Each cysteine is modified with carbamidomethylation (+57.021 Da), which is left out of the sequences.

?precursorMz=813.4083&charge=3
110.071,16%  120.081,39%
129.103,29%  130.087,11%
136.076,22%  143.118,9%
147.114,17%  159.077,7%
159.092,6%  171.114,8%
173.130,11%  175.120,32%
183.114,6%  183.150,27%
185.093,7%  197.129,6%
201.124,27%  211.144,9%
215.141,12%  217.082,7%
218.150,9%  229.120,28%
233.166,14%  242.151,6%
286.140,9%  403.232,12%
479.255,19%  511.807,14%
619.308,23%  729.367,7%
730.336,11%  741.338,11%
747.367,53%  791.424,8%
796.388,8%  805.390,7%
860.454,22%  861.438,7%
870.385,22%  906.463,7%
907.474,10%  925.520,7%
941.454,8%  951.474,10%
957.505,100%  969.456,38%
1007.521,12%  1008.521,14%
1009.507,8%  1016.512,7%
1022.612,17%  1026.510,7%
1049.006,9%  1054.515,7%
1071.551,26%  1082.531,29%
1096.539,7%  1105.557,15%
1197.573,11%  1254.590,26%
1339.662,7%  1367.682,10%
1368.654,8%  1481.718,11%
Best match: KAN[Ammonia-loss]DITDEVLDGLNPIQTDVER
Probability correct: 65%
Observed mass: 2437.203 Da
Fragment annotation:
957.505,y8
747.367,y6
969.456,b9
175.120,y1
1082.531,b10
229.120,int. DI
183.150,int. PI-CO
201.124,int. DI-CO
1071.551,y9
1254.590,b12
619.308,y5
870.385,b8
860.454,y7
479.255,y8++
403.232,y3
215.141,int. IT
1197.573,b11
741.338,b7
1481.718,b14
730.336,y6-NH3
1367.682,b13
211.144,int. PI
143.118,int. GL-CO
286.140,int. LDG
1009.507,b19-H2O++
171.114,int. GL
217.082,int. TD
1054.515,y9-NH3
1339.662,y12-NH3
197.129,int. IT-H2O
183.114,b2-NH3
242.151,int. IQ

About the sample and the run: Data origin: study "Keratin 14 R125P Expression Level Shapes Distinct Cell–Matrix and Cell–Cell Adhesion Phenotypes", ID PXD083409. In terms of species, the sample is from Homo sapiens. The peptides result from digestion with trypsin. The instrument in this experiment was Q Exactive HF.